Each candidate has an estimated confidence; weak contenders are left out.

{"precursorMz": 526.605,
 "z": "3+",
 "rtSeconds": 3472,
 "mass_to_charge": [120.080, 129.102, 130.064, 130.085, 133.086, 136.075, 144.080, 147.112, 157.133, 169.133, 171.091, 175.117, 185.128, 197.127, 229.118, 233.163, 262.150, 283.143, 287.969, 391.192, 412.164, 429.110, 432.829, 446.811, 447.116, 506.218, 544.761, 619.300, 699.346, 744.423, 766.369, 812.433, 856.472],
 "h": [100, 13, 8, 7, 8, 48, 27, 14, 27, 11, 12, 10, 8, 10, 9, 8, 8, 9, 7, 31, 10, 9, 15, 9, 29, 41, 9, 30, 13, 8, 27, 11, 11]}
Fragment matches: 175.117 [y1 +R] | 262.150 [y2 +S] | 391.192 [y3 +E] | 506.218 [y4 +D] | 619.300 [y5 +I] | 766.369 [y6 +F] | 229.118 [b2 +DL] | 699.346 [b6] | 812.433 [b7 +I] | 120.080 [imm. F]
Peptide: DLKPMNIFIDESR, firm, 99%
Mods: none; Elemental formula: C69H112N18O22S; Calculated mass: 1576.7919 Da; Backbone bonds with an ion: 8 of 12; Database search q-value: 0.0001; From protein: eIF-2-alpha kinase GCN2 (GCN2, P15442); Residues: 835-847; Measured neutral mass: 1576.793 Da

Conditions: Sample from Saccharomyces cerevisiae. The peptides come from proteins digested with trypsin. Spectra were recorded on Q Exactive using HCD fragmentation.